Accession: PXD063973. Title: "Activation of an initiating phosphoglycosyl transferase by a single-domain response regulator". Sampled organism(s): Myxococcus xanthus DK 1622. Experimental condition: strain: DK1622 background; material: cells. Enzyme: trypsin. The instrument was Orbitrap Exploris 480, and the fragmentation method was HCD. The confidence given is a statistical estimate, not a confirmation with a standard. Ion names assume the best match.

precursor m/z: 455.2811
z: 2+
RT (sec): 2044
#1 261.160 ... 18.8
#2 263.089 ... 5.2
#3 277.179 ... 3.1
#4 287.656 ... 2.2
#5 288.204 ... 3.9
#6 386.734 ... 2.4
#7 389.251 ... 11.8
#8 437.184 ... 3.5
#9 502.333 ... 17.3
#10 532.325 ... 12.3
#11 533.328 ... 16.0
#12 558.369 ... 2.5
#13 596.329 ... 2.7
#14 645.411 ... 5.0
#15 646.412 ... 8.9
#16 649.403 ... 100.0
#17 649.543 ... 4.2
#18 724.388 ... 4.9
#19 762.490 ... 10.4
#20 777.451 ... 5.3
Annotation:
288.204  y2
389.251  y3
502.333  y4
649.403  y5
762.490  y6
261.160  b2
Call: FIFITLR [very strong]
Modifications: none | Chemical formula: C46H72N10O9 | Calculated mass: 908.5484 Da | Precursor error: -0.8 ppm | Intensity explained: 67% | Backbone bonds with an ion: 5 of 6 | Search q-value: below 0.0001 | Protein: Outer membrane protein assembly factor BamA (MXAN_4728, Q1D383) | Observed mass: 908.548 Da | Residues whose order the peaks leave open: L6-R7